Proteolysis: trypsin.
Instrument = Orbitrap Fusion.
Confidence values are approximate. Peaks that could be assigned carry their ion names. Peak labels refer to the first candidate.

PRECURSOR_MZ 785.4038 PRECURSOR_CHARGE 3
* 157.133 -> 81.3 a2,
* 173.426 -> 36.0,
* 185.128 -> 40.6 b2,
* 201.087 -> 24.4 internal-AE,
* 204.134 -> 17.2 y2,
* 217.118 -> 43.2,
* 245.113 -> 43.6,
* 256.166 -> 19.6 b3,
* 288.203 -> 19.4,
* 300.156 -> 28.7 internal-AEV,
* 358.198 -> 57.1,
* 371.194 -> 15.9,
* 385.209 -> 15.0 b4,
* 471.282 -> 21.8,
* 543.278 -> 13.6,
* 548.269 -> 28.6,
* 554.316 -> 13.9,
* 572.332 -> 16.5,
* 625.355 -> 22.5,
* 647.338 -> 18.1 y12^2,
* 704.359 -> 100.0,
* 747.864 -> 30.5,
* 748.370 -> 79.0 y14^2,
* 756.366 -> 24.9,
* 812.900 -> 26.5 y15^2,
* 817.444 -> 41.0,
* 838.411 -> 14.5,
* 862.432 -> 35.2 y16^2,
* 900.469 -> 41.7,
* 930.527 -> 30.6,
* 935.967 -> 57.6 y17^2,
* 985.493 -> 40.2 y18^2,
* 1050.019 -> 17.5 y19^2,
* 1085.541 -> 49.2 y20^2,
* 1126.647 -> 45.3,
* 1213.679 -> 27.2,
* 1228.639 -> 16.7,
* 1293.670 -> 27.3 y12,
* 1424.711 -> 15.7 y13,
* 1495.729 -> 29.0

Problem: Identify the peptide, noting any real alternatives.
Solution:
#1 AIAEVFVEAMGEEGKYAELLGK: 0.99

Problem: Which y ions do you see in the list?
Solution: y2, y12, y13, y14, y15, y16, y17, y18, y19 and y20.